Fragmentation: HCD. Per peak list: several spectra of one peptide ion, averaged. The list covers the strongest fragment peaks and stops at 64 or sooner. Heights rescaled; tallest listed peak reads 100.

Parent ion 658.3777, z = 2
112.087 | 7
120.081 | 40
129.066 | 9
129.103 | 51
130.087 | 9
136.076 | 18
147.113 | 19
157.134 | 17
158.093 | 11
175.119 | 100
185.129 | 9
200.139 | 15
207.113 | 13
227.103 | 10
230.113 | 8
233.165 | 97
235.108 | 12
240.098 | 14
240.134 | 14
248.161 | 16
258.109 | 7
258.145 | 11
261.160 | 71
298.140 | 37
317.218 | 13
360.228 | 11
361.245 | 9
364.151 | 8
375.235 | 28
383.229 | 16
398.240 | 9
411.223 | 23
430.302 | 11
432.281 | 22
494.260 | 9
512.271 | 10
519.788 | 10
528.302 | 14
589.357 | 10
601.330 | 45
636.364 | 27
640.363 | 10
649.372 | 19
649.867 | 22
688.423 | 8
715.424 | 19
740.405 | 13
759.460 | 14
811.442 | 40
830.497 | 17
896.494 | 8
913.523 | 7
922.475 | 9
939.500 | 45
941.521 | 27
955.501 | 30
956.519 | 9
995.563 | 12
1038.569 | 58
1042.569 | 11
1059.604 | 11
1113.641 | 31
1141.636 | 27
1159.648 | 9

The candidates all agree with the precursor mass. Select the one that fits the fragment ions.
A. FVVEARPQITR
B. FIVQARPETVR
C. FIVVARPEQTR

Final answer: B, FIVQARPETVR. Counting the matched b and y ions gives 2 for A, 11 for B and 6 for C.

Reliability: very strong
Fragment assignments:
| m/z | ion |
|---|---|
| 175.119 | y1 |
| 375.235 | y3 |
| 601.330 | y5 |
| 956.519 | y8 |
| 528.302 | y9^2+ |
| 261.160 | b2 |
| 360.228 | b3 |
| 715.424 | b6 |
| 941.521 | b8 |
| 1042.569 | b9 |
| 1141.636 | b10 |
| 158.093 | y1-NH3 |
| 740.405 | y6-NH3 |
| 811.442 | y7-NH3 |
| 939.500 | y8-NH3 |
| 1038.569 | y9-NH3 |
| 519.788 | y9-NH3^2+ |
| 233.165 | a2 |
| 913.523 | a8 |
| 1113.641 | a10 |
| 649.372 | parent-H2O^2+ |
| 649.867 | parent-NH3^2+ |
| 227.103 | internal-PE |
| 112.087 | imm. R-NH3 |
| 120.081 | imm. F |